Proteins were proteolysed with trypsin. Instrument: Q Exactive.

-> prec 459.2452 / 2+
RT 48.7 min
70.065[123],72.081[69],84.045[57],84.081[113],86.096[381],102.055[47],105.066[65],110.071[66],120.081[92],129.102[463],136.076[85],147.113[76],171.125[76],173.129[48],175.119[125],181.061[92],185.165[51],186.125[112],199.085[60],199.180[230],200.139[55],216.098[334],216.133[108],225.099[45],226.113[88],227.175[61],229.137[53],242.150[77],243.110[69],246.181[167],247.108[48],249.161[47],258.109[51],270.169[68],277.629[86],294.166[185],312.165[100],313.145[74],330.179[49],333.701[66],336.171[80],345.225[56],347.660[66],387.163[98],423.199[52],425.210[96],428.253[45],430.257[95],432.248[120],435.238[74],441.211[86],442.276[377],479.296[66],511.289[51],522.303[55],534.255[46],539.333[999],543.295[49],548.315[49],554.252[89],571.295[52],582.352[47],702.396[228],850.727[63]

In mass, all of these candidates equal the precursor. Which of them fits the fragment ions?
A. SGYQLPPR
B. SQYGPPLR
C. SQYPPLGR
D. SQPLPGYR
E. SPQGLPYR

C.

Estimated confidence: very strong
Marked peaks: 539.333 (y5); 86.096 (imm(L/I)); 442.276 (y4); 216.098 (b2); 702.396 (y6); 175.119 (y1); 70.065 (imm(P)); 136.076 (imm(Y)); 270.169 (y5++); 84.045 (imm(Q-NH3)); 345.225 (y3); 522.303 (y5-NH3)